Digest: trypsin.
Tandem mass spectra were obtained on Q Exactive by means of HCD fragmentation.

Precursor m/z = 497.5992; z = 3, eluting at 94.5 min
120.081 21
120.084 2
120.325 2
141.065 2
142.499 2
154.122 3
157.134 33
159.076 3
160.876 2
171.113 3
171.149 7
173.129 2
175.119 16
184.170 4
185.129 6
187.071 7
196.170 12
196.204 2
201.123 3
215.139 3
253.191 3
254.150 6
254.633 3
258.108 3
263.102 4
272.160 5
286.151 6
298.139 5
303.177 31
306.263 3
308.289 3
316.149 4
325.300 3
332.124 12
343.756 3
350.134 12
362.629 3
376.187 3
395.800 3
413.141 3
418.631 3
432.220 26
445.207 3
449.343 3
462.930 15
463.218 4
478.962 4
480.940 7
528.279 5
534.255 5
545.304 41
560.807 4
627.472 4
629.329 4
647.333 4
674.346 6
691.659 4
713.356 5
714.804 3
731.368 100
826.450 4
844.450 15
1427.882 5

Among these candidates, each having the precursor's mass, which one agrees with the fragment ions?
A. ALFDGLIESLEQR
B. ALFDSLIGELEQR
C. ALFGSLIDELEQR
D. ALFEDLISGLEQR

The answer is B. A count of matched b and y ions gives 5 for A, 10 for B, 6 for C and 5 for D.

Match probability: 99%
Annotated peaks: 120.081 imm. F | 157.134 a2 | 159.076 int. GE-CO | 171.113 int. IG | 173.129 int. SL-CO | 175.119 y1 | 185.129 b2 | 187.071 int. GE | 201.123 int. SL | 258.108 int. EQ | 263.102 int. FD | 286.151 y2-NH3 | 298.139 int. DSL-H2O | 303.177 y2 | 316.149 int. DSL | 332.124 int. FDS-H2O | 350.134 int. FDS | 376.187 int. LFD | 432.220 y3 | 463.218 int. LFDS | 528.279 y4-NH3 | 534.255 b5 | 545.304 y4 | 629.329 b6-H2O | 647.333 b6 | 674.346 y5 | 713.356 y6-H2O | 731.368 y6 | 844.450 y7